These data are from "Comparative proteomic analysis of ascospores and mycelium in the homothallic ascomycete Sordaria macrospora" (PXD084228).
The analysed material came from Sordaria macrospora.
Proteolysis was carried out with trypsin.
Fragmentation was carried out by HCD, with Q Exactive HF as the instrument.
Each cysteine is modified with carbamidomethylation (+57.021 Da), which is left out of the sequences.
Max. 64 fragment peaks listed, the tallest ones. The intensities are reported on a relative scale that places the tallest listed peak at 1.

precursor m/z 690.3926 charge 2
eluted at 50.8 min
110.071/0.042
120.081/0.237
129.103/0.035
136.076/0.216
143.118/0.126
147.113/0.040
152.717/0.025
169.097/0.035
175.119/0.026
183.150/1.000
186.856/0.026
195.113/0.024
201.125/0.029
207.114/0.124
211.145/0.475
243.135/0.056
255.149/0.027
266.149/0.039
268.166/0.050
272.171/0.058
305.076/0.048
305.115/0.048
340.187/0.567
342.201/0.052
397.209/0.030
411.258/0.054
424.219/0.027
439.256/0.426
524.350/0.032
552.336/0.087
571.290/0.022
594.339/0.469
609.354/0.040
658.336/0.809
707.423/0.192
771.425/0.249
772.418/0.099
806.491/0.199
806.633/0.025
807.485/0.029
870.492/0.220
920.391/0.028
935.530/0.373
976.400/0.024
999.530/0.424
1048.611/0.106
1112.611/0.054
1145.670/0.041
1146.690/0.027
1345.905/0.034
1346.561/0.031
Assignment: GIPIEVLPM[Oxidation]AAPR
Confidence: 99%
Formula: C62H106N16O17S
Calculated monoisotopic mass: 1378.7643 Da
Error: +4.6 ppm
Explained intensity: 61%
Backbone bonds with an ion: 7 of 12
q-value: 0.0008
Fragment ions: a(2)+ at 143.118, y(1)+ at 175.119, y(2)-NH3+ at 255.149, b(3)+ at 268.166, y(2)+ at 272.171, int(PIE) at 340.187, int(IEV) at 342.201, int(PIEV) at 439.256, int(PIEVL) at 552.336, y(6)-CH4SO+ at 594.339, b(6)+ at 609.354, y(6)+ at 658.336, y(7)-CH4SO+ at 707.423, y(7)+ at 771.425, y(8)-CH4SO+ at 806.491, y(8)+ at 870.492, y(9)-CH4SO+ at 935.530, y(9)+ at 999.530, y(10)-CH4SO+ at 1048.611, y(10)+ at 1112.611, y(11)-CH4SO+ at 1145.670